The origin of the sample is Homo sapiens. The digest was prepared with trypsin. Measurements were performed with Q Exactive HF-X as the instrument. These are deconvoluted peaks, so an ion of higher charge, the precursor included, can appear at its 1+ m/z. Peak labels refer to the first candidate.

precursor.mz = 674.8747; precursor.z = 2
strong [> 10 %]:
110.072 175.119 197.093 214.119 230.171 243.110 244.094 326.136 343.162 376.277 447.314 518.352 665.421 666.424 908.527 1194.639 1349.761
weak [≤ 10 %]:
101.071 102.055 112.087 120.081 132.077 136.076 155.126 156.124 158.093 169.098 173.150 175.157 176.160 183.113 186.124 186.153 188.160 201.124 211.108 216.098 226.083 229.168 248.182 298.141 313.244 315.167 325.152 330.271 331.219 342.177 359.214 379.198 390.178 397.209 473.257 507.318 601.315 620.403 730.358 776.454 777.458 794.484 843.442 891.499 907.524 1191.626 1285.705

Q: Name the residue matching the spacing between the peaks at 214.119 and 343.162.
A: The gap amounts to 129.043; the matching residue is glutamate (E) at residue mass 129.043.

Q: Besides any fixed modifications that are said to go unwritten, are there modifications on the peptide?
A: Affirmative: a TMT 6/10/11-plex tag on K10.

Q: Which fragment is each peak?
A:
tag ion	230.171
y1	376.277
y3	518.352
b3	343.162
y2	447.314
b2	214.119
internal NE	244.094
y4	665.421
b3-17	326.136
internal NQ	243.110
b2-17	197.093
b3-18	325.152
internal NE-18	226.083
F immonium	120.081
E immonium	102.055
Q immonium	101.071
y6	907.524
a2	186.124
internal NE-28	216.098
internal VNQ	342.177
internal NQF	390.178
a3	315.167
y5-17	776.454

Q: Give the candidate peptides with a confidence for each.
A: VNEVNQFAAK(+229.16)
Probability: 99%

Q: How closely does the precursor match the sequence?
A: Taking 674.8748 as the calculated m/z, the error equals -0.1 ppm.

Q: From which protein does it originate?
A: Spectrin alpha chain, non-erythrocytic 1 (SPTAN1, Q13813), residues 205 to 214.

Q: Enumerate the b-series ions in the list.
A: b2 and b3.